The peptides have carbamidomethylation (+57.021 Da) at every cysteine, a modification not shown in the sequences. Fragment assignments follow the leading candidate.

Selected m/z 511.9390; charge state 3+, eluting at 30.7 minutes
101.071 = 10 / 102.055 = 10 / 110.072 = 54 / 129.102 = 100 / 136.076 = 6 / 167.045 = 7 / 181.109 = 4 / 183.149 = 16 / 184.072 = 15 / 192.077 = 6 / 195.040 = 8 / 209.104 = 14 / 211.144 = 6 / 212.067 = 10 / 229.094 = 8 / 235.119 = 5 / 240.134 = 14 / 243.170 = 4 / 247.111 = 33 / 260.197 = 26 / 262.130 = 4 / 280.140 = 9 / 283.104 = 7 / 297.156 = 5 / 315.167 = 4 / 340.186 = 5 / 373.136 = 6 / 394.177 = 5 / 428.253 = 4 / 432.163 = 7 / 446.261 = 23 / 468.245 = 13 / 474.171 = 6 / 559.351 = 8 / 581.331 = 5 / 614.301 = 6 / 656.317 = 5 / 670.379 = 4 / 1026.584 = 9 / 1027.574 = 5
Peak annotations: imm(Q) at 101.071, imm(E) at 102.055, imm(H) at 110.072, b(2)-NH3 at 212.067, b(2) at 229.094, y(2)-NH3 at 243.170, y(2) at 260.197, int AAH at 280.140, b(3)-NH3 at 283.104, int GEK-H2O at 297.156, int GEK at 315.167, int PIE at 340.186, y(4)-H2O at 428.253, y(4) at 446.261, int PIEQ at 468.245, y(5) at 559.351, int PIEQI at 581.331, y(6)-NH3 at 670.379, y(9) at 1026.584
Peptide: NNAAHPIEQIGEKL (very likely)
Modified residues: none
Chemical formula: C66H108N20O22
Precursor mass error: +0.3 ppm
Share of listed intensity explained: 44%
Bond coverage: 5 of 13
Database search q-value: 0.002
Protein match: Ketol-acid reductoisomerase (NADP(+)) (ilvC, Q9HVA2)
Taxon: Pseudomonas aeruginosa
Observed mass: 1532.795 Da
Cleavage: one end was not made by the enzyme

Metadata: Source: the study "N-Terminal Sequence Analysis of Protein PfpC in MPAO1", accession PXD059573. The sample under study is from Pseudomonas aeruginosa PAO1. Sample details: strain: MPAO1; extract: in-gel protease digest. The enzyme used for digestion was chymotrypsin. The instrument in this experiment was Q Exactive HF.